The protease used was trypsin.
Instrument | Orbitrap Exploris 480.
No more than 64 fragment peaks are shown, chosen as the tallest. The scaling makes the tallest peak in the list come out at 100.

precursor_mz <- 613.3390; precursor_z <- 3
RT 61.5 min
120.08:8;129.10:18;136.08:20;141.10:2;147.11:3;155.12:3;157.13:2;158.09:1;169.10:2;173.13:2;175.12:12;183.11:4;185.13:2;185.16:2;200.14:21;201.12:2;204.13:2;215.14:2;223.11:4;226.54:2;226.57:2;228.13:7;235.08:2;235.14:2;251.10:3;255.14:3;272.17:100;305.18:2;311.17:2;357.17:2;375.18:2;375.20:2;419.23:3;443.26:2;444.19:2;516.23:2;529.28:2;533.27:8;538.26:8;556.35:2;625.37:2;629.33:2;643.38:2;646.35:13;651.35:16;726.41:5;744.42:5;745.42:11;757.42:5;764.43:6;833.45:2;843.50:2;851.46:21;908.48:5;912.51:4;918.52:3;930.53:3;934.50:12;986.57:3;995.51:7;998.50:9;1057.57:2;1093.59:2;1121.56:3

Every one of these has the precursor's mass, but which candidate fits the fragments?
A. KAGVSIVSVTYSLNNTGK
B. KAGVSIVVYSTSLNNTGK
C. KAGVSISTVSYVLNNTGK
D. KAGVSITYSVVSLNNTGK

The answer is C, KAGVSISTVSYVLNNTGK. Per candidate, the matched b and y ions number 9 for A, 9 for B, 17 for C and 9 for D.

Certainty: 0.99
Matched peaks: 147.11 (y1 +K), 204.13 (y2 +G), 305.18 (y3 +T), 419.23 (y4 +N), 533.27 (y5 +N), 646.35 (y6 +L), 745.42 (y7 +V), 908.48 (y8 +Y), 995.51 (y9 +S), 200.14 (b2 +KA), 443.26 (b5 +GVS), 556.35 (b6 +I), 643.38 (b7 +S), 744.42 (b8 +T), 843.50 (b9 +V), 930.53 (b10 +S), 1093.59 (b11 +Y), 129.10 (y1-H2O), 516.23 (y5-NH3), 629.33 (y6-NH3), 183.11 (b2-NH3), 120.08 (b3-H2O++), 625.37 (b7-H2O), 726.41 (b8-H2O), 912.51 (b10-H2O), 136.08 (imm Y)
Apparently also in the isolation window: NLM[+15.9949]SIIYAER, charge 2, m/z 613.32; its peaks: 175.12 (y1), 228.13 (b2), 375.20 (y3), 538.26 (y4), 651.35 (y5), 764.43 (y6), 851.46 (y7), 998.50 (y8)